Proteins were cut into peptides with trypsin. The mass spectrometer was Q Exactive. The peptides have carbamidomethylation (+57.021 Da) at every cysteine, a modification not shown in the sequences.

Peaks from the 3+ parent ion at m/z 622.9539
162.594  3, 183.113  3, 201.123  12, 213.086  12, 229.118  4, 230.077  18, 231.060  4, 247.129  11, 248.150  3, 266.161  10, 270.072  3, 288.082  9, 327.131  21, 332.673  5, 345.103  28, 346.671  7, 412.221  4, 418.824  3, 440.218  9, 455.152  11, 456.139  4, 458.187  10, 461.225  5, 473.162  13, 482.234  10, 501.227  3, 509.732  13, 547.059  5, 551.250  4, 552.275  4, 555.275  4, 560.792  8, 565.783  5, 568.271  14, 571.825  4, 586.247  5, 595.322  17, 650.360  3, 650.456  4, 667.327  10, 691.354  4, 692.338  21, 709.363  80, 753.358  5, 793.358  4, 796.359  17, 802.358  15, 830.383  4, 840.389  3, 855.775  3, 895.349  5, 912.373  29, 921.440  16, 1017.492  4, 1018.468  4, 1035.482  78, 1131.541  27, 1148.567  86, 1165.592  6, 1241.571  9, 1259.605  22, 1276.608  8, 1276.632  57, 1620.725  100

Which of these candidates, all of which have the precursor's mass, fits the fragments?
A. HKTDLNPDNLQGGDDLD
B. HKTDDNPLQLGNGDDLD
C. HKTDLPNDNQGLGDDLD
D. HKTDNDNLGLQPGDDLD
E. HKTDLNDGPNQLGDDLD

Option A, HKTDLNPDNLQGGDDLD. Ion types: b and y; matched: 13 for A, 8 for B, 10 for C, 6 for D and 8 for E.

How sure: 99%
Fragment ions: int. PD at 213.086, y2-H2O at 229.118, int. DN at 230.077, int. DD at 231.060, y2 at 247.129, b2-H2O at 248.150, b2 at 266.161, int. GDD at 288.082, int. NPD at 327.131, int. GGDD at 345.103, b6-NH3(2+) at 346.671, b8(2+) at 461.225, b4 at 482.234, b9-NH3(2+) at 509.732, b10-H2O(2+) at 565.783, int. PDNLQ at 568.271, b5 at 595.322, b12(2+) at 667.327, b6-H2O at 691.354, b6-NH3 at 692.338, b6 at 709.363, b14(2+) at 753.358, b15-NH3(2+) at 802.358, b8 at 921.440, b9-NH3 at 1018.468, b9 at 1035.482, b10-NH3 at 1131.541, b10 at 1148.567, b11-NH3 at 1259.605, b11 at 1276.632, b15 at 1620.725